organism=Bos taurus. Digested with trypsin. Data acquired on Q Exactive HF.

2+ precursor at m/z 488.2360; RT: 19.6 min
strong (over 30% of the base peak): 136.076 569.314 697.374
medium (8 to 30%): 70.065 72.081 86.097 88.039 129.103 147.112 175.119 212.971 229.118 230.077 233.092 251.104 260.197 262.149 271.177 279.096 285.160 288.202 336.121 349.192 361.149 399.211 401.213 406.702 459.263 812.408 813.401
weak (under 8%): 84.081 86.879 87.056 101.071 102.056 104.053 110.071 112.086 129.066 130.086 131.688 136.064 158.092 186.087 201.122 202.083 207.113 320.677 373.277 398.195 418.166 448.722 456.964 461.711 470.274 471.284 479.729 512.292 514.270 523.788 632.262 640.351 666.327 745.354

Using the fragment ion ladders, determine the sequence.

Given a precursor m/z of 488.2360 and a charge of 2+, the neutral mass equals 974.457 Da.

y series read C-terminus first; origin at water plus a proton (19.018):
y1 175.119: +156.101 = R
y2 262.149: +87.030 = S
y3 399.211: +137.062 = H
y4 512.292: +113.081 = L/I
y5 569.314: +57.022 = G
y6 640.351: +71.037 = A
y7 697.374: +57.023 = G
y8 812.408: +115.034 = D
MH+ exceeds the last y ion by 163.06, corresponding to Y

From a start of one proton (1.007), the b ions read from the N-terminal end:
b2 279.096: +278.089 = tentatively D + Y, or M + M(+15.99), order unknown
b3 336.121: +57.025 = G

YDGAGIHSR matches; calculated mass 974.457 Da. Note that the steps do not separate L from I.

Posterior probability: 99%
Peak assignments: y1 at 175.119 | y2 at 262.149 | y3 at 399.211 | y4 at 512.292 | y5 at 569.314 | y5++ at 285.160 | y6 at 640.351 | y6++ at 320.677 | y7 at 697.374 | y7++ at 349.192 | y8 at 812.408 | y8++ at 406.702 | b2 at 279.096 | b3 at 336.121 | y1-NH3 at 158.092 | y8-NH3++ at 398.195 | a2 at 251.104 | parent-NH3++ at 479.729 | internal GA-CO at 101.071 | internal GA at 129.066 | internal GAG at 186.087 | imm L/I at 86.097 | imm D at 88.039 | imm H at 110.071 | imm R-NH3 at 112.086 | imm Y at 136.076